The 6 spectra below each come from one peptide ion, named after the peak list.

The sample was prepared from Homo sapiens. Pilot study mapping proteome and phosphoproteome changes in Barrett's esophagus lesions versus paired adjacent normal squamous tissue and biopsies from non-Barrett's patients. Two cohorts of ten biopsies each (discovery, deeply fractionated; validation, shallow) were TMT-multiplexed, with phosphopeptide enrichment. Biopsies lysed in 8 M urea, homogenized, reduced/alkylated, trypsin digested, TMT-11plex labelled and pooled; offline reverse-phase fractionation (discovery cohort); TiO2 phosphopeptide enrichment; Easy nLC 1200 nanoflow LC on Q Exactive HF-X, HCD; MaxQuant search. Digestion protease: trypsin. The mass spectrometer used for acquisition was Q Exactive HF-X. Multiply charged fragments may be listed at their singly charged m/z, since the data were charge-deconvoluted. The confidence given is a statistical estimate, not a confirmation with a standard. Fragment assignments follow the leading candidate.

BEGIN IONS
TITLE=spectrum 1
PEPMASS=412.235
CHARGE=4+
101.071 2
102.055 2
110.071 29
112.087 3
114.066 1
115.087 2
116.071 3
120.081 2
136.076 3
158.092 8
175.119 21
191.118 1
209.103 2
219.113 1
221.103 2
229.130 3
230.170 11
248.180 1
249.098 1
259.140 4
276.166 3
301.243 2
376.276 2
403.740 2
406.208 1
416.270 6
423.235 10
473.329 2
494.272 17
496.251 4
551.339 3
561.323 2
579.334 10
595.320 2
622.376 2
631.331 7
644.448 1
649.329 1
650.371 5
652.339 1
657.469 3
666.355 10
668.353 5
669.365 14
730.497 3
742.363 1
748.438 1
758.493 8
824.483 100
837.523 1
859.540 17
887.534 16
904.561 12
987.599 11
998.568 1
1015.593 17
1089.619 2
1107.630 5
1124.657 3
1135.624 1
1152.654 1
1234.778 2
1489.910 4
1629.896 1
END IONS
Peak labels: {"y1 +R": 175.119, "y2 +T": 276.166, "y3 +F": 423.235, "y4 +A": 494.272, "y5 +H": 631.331, "b2 +[TMT6plex]-K[TMT6plex]G": 644.448, "b3 +N": 758.493, "b4 +E": 887.534, "b5 +Q": 1015.593, "b6 +H": 1152.654, "y1-NH3": 158.092, "y2-NH3": 259.140, "y3-NH3": 406.208, "y6-NH3": 742.363, "b5-NH3": 998.568, "b6-NH3": 1135.624, "a3": 730.497, "a4": 859.540, "a5": 987.599, "a6": 1124.657, "Q immonium": 101.071, "E immonium": 102.055, "H immonium": 110.071, "R-NH3 immonium": 112.087, "F immonium": 120.081, "intact tag": 230.170}
Top candidate: [TMT6plex]-K[TMT6plex]GNEQHAFTR, 0.99
Modified residues: a TMT 6/10/11-plex tag on the N-terminus and a TMT 6/10/11-plex tag on K1 | Backbone bonds with an ion: 8 of 9 | From protein: Protein flightless-1 homolog (FLII, Q13045) | Organism: Homo sapiens

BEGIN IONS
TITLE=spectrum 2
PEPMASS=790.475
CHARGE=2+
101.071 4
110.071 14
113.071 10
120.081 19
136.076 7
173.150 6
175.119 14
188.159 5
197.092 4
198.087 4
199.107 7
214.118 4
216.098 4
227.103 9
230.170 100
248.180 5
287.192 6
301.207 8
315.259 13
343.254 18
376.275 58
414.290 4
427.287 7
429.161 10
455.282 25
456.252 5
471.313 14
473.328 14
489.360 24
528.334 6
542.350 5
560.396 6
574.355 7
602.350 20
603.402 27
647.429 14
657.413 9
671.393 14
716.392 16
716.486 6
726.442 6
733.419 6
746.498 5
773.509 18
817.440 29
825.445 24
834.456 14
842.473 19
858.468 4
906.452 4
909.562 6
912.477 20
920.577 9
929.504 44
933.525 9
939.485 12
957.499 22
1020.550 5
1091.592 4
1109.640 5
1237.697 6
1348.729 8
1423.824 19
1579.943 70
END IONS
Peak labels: {"y1 +K[TMT6plex]": 376.275, "y2 +L": 489.360, "y3 +A": 560.396, "y4 +S": 647.429, "y5 +V": 746.498, "y6 +Y": 909.562, "y6++": 455.282, "y8 +AE": 1109.640, "y9 +Q": 1237.697, "b1 +[TMT6plex]-I": 343.254, "b2 +Q": 471.313, "b3 +A": 542.350, "b4 +E": 671.393, "b5 +Y": 834.456, "b6 +V": 933.525, "b7 +S": 1020.550, "b8 +A": 1091.592, "a1": 315.259, "p": 1579.943, "Q immonium": 101.071, "Y immonium": 136.076, "intact tag": 230.170}
Top candidate: [TMT6plex]-IQAEYVSALK[TMT6plex], 0.99
Modified residues: a TMT 6/10/11-plex tag on the N-terminus and a TMT 6/10/11-plex tag on K10 | Backbone bonds with an ion: 9 of 9 | From protein: Methylmalonic aciduria type A protein, mitochondrial (MMAA, Q8IVH4) | Organism: Homo sapiens

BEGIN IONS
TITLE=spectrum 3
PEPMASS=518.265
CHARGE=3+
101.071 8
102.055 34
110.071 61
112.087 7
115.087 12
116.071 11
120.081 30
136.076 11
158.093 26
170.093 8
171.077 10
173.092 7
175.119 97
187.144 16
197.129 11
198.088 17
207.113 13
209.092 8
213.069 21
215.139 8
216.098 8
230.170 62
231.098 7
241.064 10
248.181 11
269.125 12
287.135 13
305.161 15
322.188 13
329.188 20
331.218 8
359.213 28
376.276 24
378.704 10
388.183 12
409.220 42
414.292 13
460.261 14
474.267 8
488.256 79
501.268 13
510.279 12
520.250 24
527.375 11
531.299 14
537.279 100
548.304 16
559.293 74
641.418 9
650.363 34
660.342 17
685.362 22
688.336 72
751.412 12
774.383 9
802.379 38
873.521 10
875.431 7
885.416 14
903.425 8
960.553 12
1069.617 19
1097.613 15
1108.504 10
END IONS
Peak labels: {"y1 +R": 175.119, "y2 +F": 322.188, "y3 +S": 409.220, "y4 +Q": 537.279, "y5 +L": 650.363, "y6 +T": 751.412, "b1 +[TMT6plex]-E": 359.213, "b2 +E": 488.256, "b3 +A": 559.293, "b4 +E": 688.336, "b5 +N": 802.379, "b6 +T": 903.425, "y1-NH3": 158.093, "y2-NH3": 305.161, "y4-NH3": 520.250, "b6-H2O": 885.416, "a1": 331.218, "a2": 460.261, "a3": 531.299, "a4": 660.342, "a5": 774.383, "a6": 875.431, "int TL-CO": 187.144, "int TL-H2O": 197.129, "int NT-H2O": 198.088, "int TL": 215.139, "int NT": 216.098, "Q immonium": 101.071, "E immonium": 102.055, "R-NH3 immonium": 112.087, "F immonium": 120.081, "intact tag": 230.170}
Top candidate: [TMT6plex]-EEAENTLQSFR, 0.99
Modified residues: a TMT 6/10/11-plex tag on the N-terminus | Backbone bonds with an ion: 10 of 10 | From protein: Vimentin (VIM, P08670) | Organism: Homo sapiens

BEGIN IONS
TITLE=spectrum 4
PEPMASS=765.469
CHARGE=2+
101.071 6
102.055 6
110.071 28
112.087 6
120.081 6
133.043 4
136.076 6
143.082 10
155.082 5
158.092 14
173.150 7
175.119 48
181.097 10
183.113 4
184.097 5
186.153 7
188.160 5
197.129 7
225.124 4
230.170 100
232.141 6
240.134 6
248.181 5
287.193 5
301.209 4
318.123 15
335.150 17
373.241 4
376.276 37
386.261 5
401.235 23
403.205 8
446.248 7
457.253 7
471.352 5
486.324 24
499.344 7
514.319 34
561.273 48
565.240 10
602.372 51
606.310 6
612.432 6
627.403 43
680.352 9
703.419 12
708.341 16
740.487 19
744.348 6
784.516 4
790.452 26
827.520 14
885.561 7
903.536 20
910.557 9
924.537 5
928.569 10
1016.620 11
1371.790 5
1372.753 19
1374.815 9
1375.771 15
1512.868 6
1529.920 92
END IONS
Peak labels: {"y1 +K[TMT6plex]": 376.276, "y3 +PE": 602.372, "y4 +T": 703.419, "y5 +S": 790.452, "y6 +I": 903.536, "y7 +I": 1016.620, "b1 +[TMT6plex]-G": 287.193, "b2 +N": 401.235, "b3 +I": 514.319, "b4 +I": 627.403, "b5 +I": 740.487, "b6 +S": 827.520, "b7 +T": 928.569, "b7-H2O": 910.557, "a2": 373.241, "a3": 486.324, "E immonium": 102.055, "intact tag": 230.170}
Top candidate: [TMT6plex]-GNIIISTPEK[TMT6plex], 0.99
Modified residues: a TMT 6/10/11-plex tag on the N-terminus and a TMT 6/10/11-plex tag on K10 | Backbone bonds with an ion: 8 of 9 | From protein: U5 small nuclear ribonucleoprotein 200 kDa helicase (SNRNP200, O75643) | Organism: Homo sapiens

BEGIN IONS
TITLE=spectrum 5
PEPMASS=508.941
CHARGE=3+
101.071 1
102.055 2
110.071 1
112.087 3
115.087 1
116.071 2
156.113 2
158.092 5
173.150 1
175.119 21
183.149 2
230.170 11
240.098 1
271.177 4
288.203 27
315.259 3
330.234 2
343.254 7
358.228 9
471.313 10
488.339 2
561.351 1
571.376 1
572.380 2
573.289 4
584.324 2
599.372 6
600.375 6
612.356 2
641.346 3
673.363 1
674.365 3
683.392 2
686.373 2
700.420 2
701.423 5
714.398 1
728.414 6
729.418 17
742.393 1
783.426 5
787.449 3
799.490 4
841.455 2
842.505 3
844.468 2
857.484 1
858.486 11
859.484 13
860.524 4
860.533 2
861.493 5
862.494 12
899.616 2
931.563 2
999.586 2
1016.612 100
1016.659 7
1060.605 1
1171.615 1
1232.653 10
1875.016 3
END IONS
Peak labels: {"y1 +R": 175.119, "y4 +NHF": 573.289, "y5 +L": 686.373, "y6 +P": 783.426, "b1 +[TMT6plex]-Q": 358.228, "b3 +PE": 584.324, "b4 +G": 641.346, "b5 +T": 742.393, "y1-NH3": 158.092, "a1": 330.234, "a5": 714.398, "Q immonium": 101.071, "E immonium": 102.055, "H immonium": 110.071, "R-NH3 immonium": 112.087, "intact tag": 230.170}
Top candidate: [TMT6plex]-QPEGTPLNHFR, 0.90
Modified residues: a TMT 6/10/11-plex tag on the N-terminus | Backbone bonds with an ion: 7 of 10 | From protein: Enhancer of mRNA-decapping protein 4 (EDC4, Q6P2E9) | Organism: Homo sapiens

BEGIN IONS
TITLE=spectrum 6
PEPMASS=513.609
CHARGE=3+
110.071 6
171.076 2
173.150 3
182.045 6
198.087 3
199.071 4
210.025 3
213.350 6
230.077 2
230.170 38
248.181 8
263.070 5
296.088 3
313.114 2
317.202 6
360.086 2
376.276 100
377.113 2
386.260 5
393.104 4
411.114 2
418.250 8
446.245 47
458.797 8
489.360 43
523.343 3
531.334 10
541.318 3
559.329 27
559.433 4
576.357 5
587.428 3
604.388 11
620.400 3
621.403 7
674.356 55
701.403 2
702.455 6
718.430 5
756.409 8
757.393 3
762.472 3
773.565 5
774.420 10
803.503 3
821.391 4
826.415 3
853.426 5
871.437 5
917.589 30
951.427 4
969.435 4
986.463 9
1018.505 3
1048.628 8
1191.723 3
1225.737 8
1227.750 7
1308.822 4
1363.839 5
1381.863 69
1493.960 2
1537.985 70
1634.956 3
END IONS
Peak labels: {"y1 +K[TMT6plex]": 376.276, "y2 +I": 489.360, "y3 +D": 604.388, "y4 +N": 718.430, "b1 +[TMT6plex]-S": 317.202, "b2 +E": 446.245, "b3 +I": 559.329, "b4 +D": 674.356, "b5 +M[Oxidation]": 821.391, "y4-NH3": 701.403, "b3-H2O": 541.318, "b5-CH4SO": 757.393, "b6-CH4SO": 871.437, "b7-CH4SO": 986.463, "a2": 418.250, "a3": 531.334, "int ND": 230.077, "int DM[Oxidation]": 263.070, "int DM[Oxidation]N": 377.113, "intact tag": 230.170}
Top candidate: [TMT6plex]-SEIDM[Oxidation]NDIK[TMT6plex], 0.99
Modified residues: a TMT 6/10/11-plex tag on the N-terminus, oxidation on M5 and a TMT 6/10/11-plex tag on K9 | Backbone bonds with an ion: 8 of 8 | From protein: Annexin A1 (ANXA1, P04083) | Organism: Homo sapiens